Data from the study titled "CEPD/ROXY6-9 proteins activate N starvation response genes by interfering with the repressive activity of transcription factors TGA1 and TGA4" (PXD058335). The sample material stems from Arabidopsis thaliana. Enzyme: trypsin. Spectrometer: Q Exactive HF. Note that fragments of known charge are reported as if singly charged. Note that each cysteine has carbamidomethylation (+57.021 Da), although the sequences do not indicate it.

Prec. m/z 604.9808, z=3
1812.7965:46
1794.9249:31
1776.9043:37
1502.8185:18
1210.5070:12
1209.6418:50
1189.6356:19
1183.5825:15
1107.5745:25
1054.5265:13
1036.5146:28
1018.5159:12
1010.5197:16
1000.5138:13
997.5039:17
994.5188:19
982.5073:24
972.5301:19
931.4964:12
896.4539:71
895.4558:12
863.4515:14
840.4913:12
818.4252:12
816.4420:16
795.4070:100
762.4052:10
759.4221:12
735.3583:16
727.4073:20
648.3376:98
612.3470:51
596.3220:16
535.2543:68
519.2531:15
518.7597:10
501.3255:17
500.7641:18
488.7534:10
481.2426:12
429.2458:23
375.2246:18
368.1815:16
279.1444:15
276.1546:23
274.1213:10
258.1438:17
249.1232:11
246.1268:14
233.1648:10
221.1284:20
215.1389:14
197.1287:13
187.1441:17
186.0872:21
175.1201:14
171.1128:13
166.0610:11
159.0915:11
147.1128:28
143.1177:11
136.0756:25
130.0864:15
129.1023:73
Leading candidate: KLGQGQFGTTFLCVEK
Match probability: 0.99
Other candidates: none
Chemical formula: C81H129N21O24S
Precursor error: -1.9 ppm
Matched intensity: 55%
Cleavages seen: 10 of 15
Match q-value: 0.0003
Neutral mass: 1811.921 Da
Order taken from the database: K1-Q6
Peaks accounted for:
y1 147.1128
y2 276.1546
y3 375.2246
y4 535.2543
y5 648.3376
y6 795.4070
y7 896.4539
y8 997.5039
y9 1054.5265
b6 612.3470
b7 759.4221
b8 816.4420
y1-H2O 129.1023
y1-NH3 130.0864
y2-H2O 258.1438
y9-H2O 1036.5146
y9-H2O++ 518.7597
y9-NH3++ 519.2531
y10-H2O 1183.5825
b10-H2O 1000.5138
b10-H2O++ 500.7641
int(LG-CO) 143.1177
int(LG) 171.1128
int(GQ) 186.0872
int(TF-CO) 221.1284
int(LC-CO) 246.1268
int(TF) 249.1232
int(LC) 274.1213